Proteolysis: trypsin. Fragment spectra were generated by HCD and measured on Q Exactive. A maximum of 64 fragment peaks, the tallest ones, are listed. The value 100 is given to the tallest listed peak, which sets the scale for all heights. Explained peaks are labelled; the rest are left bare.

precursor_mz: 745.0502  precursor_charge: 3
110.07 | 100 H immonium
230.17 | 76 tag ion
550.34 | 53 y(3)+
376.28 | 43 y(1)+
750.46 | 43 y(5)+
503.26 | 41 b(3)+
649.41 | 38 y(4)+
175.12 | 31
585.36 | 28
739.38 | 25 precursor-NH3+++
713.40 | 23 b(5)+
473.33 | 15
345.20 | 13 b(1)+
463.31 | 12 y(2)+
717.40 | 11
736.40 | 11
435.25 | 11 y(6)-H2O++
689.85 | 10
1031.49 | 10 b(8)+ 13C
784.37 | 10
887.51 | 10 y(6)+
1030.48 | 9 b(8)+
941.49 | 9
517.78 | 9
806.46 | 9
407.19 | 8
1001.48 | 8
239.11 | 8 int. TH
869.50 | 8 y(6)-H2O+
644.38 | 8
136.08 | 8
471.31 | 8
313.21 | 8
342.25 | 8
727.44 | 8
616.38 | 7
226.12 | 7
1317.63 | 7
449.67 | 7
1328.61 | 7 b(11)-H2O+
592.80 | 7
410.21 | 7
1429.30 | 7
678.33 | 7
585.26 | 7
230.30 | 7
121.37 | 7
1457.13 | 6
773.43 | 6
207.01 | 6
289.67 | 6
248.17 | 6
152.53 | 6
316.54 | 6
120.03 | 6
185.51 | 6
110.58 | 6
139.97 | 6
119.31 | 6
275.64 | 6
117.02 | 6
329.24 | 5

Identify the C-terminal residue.
Lysine (K)

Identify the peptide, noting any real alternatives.
  [+229.1629]-DGTPLSDDQSTHTVSSK[+229.1629]: 99%

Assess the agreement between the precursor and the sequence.
Compared with the calculated m/z (745.0498), the error amounts to +0.5 ppm.